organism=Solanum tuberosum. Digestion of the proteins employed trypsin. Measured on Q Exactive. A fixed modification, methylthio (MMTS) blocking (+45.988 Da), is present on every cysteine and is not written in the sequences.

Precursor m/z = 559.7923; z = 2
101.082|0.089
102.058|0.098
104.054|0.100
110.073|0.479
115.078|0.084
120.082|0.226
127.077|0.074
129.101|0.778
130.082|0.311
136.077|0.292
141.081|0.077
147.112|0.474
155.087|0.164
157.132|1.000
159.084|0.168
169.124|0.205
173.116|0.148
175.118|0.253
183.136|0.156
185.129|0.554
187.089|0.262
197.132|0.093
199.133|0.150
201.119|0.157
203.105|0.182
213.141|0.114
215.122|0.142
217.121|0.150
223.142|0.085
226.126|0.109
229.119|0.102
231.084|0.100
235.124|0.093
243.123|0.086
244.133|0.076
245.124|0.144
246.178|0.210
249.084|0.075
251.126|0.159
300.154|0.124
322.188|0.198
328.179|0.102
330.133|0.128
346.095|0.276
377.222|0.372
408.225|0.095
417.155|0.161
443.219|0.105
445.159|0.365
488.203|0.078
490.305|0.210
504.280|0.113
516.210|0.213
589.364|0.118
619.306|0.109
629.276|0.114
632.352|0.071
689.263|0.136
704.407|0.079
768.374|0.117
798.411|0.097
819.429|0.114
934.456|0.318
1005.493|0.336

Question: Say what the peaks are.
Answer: 147.112 y1; 246.178 y2; 377.222 y3; 490.305 y4; 589.364 y5; 704.407 y6; 819.429 y7; 934.456 y8; 1005.493 y9; 185.129 b2; 300.154 b3; 629.276 b6; 129.101 y1-H2O; 157.132 a2; 445.159 internal DDDV; 104.054 immonium M

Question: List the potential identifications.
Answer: IADDDVIMVK [0.99]

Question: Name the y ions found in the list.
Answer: y1, y2, y3, y4, y5, y6, y7, y8 and y9.

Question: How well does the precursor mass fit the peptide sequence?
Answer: Calc. m/z 559.7917, error +1.0 ppm.